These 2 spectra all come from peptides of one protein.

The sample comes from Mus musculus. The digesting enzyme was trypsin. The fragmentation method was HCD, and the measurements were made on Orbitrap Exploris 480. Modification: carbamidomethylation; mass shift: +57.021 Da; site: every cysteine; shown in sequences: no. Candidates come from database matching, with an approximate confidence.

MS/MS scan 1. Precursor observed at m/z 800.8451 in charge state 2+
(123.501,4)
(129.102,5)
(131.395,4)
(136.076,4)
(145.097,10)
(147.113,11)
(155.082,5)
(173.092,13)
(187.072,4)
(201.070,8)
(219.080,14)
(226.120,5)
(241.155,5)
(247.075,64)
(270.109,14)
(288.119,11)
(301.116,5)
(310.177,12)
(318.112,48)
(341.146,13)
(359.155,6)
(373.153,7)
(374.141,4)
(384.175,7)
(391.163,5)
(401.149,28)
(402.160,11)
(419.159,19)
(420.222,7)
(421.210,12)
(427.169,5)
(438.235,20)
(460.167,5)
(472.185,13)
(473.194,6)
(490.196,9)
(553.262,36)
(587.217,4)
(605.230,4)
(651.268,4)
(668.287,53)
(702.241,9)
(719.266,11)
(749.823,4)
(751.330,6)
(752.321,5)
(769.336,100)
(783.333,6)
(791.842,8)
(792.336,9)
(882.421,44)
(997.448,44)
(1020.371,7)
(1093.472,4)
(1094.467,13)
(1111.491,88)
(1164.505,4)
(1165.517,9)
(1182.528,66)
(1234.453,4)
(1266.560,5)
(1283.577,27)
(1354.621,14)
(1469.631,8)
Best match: MDATANDITN(+0.98)DQYK (confidence 0.99)
Assigned peaks:
mz,ion
147.113,y1
310.177,y2
438.235,y3
553.262,y4
668.287,y5
769.336,y6
882.421,y7
997.448,y8
1111.491,y9
1182.528,y10
1283.577,y11
1354.621,y12
1469.631,y13
247.075,b2
318.112,b3
419.159,b4
490.196,b5
719.266,b7
129.102,y1-H2O
420.222,y3-H2O
421.210,y3-NH3
651.268,y5-NH3
751.330,y6-H2O
1093.472,y9-H2O
1094.467,y9-NH3
1266.560,y11-NH3
401.149,b4-H2O
472.185,b5-H2O
587.217,b6-NH3
702.241,b7-NH3
219.080,a2
391.163,a4
791.842,precursor-H2O^2+
792.336,precursor-NH3^2+
145.097,internal AT-CO
155.082,internal AT-H2O
173.092,internal AT
187.072,internal DA
270.109,internal DAT-H2O
288.119,internal DAT
301.116,internal AND
359.155,internal DATA
402.160,internal TAND
460.167,internal TN(+0.98)DQ
136.076,Y immonium

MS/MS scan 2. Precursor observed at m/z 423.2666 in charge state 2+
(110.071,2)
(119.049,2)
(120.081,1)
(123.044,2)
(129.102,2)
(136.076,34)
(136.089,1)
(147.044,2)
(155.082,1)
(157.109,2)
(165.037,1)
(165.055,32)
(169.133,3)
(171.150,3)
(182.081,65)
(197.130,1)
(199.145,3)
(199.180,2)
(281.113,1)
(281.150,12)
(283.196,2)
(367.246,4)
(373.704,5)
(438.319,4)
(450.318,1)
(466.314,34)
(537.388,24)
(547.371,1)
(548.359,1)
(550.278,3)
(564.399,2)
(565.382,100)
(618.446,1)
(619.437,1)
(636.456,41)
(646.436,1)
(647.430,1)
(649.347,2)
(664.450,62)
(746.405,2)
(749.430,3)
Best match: RPLVVVY (confidence 0.90)
Assigned peaks:
mz,ion
182.081,y1
281.150,y2
367.246,b3
466.314,b4
565.382,b5
283.196,b5^2+
664.450,b6
547.371,b5-H2O
548.359,b5-NH3
646.436,b6-H2O
647.430,b6-NH3
438.319,a4
537.388,a5
636.456,a6
171.150,internal VV-CO
199.145,internal VV
136.076,Y immonium

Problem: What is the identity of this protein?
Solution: Protein disulfide-isomerase A4 (Pdia4, P08003).

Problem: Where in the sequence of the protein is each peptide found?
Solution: RPLVVVY (405-411), MDATANDITNDQYK (576-589).

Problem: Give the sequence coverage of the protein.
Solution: That is 21 of 638 residues, so 3%.